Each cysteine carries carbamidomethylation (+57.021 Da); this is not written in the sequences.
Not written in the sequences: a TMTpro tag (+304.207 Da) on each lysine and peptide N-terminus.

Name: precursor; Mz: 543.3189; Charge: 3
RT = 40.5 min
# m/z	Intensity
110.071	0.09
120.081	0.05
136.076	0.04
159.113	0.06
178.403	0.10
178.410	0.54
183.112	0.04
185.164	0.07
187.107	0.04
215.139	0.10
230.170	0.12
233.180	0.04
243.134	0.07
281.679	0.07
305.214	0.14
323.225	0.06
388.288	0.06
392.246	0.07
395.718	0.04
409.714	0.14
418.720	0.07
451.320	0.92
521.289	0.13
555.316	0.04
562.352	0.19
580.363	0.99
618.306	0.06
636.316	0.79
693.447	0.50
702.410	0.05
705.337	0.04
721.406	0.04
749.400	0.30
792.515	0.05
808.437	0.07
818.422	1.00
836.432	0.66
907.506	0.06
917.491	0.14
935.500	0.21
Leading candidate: SEDLSVLEK, 0.99
Modified residues: only the fixed ones; Elemental formula: C59[13C]14H124N12[15N]4O24; Theoretical neutral mass: 1626.9325 Da; Precursor mass error: +1.4 ppm; Matched intensity: 81%; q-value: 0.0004; Protein: G patch domain-containing protein 11 (GPATCH11, Q8N954); Protein positions: 236-244; Precursor neutral mass: 1626.935 Da
What each peak is: 451.320 (y1 +K), 580.363 (y2 +E), 693.447 (y3 +L), 792.515 (y4 +V), 392.246 (b1 +S), 521.289 (b2 +E), 636.316 (b3 +D), 749.400 (b4 +L), 836.432 (b5 +S), 935.500 (b6 +V), 562.352 (y2-H2O), 281.679 (y2-H2O++), 618.306 (b3-H2O), 818.422 (b5-H2O), 917.491 (b6-H2O), 721.406 (a4), 808.437 (a5), 907.506 (a6), 159.113 (int SV-CO), 187.107 (int SV), 215.139 (int LE-CO), 243.134 (int LE), 305.214 (tag ion)

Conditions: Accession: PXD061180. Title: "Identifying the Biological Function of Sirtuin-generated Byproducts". Source species: Homo sapiens. Digestion of the proteins employed trypsin. Instrument = Orbitrap Fusion Lumos; fragmentation = HCD.